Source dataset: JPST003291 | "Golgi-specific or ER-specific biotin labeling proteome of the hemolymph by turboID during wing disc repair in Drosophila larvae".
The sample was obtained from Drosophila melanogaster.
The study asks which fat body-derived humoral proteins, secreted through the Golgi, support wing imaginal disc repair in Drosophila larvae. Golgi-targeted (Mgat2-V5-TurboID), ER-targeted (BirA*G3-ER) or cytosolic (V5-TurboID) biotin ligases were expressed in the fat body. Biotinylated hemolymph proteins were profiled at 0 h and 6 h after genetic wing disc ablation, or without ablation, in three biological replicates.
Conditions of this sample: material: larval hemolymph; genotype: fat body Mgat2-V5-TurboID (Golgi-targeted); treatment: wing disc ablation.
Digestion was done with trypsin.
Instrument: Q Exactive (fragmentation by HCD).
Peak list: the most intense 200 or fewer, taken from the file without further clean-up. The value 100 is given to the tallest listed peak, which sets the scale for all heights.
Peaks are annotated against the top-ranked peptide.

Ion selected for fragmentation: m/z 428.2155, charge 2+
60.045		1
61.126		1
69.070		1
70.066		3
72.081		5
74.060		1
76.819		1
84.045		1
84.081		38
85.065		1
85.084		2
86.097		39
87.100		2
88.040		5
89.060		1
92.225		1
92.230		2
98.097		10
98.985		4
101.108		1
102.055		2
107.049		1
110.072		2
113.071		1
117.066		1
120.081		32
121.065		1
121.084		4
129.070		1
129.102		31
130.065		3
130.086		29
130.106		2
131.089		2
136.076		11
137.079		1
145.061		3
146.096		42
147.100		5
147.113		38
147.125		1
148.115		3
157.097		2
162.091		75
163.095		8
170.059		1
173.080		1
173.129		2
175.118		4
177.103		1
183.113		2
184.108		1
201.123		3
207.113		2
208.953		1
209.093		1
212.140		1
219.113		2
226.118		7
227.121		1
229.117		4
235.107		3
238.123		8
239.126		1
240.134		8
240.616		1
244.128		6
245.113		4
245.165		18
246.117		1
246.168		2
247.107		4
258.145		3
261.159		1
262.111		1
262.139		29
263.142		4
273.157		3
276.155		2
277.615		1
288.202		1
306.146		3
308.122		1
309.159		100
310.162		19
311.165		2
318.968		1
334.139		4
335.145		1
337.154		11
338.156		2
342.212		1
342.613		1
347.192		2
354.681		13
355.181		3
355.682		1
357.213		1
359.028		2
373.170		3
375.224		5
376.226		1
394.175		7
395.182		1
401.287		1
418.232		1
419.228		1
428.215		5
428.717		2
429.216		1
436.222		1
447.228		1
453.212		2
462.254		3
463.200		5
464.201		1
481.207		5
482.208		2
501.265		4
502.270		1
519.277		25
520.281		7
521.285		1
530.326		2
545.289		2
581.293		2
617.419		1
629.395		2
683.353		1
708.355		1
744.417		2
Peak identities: none
Peptide matches: no confident match